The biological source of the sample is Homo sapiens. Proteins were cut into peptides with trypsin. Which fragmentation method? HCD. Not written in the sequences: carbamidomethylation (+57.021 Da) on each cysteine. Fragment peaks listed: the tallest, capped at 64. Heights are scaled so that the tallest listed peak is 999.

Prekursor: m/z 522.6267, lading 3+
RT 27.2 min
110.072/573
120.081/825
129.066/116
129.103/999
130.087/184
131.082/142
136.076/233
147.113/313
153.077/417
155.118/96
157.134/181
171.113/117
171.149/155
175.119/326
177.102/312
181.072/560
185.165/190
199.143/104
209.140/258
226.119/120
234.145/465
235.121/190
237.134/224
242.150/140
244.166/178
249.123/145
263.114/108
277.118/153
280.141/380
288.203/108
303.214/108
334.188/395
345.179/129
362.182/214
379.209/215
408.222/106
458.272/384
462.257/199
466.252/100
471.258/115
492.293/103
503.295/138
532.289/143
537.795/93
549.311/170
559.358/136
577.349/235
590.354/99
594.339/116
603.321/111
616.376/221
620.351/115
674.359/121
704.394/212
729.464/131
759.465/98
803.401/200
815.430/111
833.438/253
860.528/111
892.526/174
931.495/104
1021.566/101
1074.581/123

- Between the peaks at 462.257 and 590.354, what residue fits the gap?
  The residue matching the gap of 128.097 is lysine (K), residue mass 128.095.

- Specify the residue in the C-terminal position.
  Lysine (K).

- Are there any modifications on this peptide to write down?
  Yes, specifically carbamylation on the N-terminus.

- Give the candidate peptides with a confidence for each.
  [+43.0058]-HVVLGAIENKVESK (near certain)

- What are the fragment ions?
  129.103 is y1-H2O, 110.072 is Imm-H, 181.072 is b1, 234.145 is y2, 153.077 is a1, 280.141 is b2, 147.113 is y1, 833.438 is y7, 379.209 is b3, 704.394 is y6, 462.257 is y4, 130.087 is y1-NH3, 549.311 is b5, 242.150 is int(LGA), 345.179 is y3-H2O, 1074.581 is y10, 594.339 is y11++, 620.351 is b6, 471.258 is int(ENKV), 815.430 is y7-H2O, 408.222 is y7-H2O++, 492.293 is b4, 590.354 is y5, 537.795 is y10++

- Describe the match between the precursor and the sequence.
  m/z (calc) = 522.6264; error = +0.6 ppm.